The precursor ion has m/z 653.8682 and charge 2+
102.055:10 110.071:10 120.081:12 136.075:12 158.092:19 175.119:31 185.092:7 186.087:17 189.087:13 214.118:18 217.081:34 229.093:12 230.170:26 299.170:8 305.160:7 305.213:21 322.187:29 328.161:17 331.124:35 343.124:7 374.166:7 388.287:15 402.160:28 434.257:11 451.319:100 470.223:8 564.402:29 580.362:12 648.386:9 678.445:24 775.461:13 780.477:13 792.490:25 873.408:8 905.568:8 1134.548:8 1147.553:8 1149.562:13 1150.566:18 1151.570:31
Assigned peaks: {"451.319": "y1 +K[+304.2071]", "564.402": "y2 +L", "678.445": "y3 +N", "792.490": "y4 +N", "905.568": "y5 +L", "217.081": "b2 +SE", "331.124": "b3 +N", "402.160": "b4 +A", "775.461": "y4-NH3", "189.087": "a2", "374.166": "a4", "158.092": "internal NA-CO", "186.087": "internal NA", "229.093": "internal NN", "299.170": "internal NAL", "102.055": "immonium E", "305.213": "tag ion"}
Rank 1: SENALNNLK[+304.2071], near certain
Modifications: a TMTpro tag on K9
Theoretical neutral mass: 1305.7213 Da
Error: +0.4 ppm
Cleavages seen: 7 of 8
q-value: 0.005

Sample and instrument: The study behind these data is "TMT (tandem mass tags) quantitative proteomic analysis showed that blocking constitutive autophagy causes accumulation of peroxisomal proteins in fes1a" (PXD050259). The material is from Arabidopsis thaliana. Protease for the digest: trypsin. The fragmentation method was HCD, and the measurements were made on Q Exactive HF.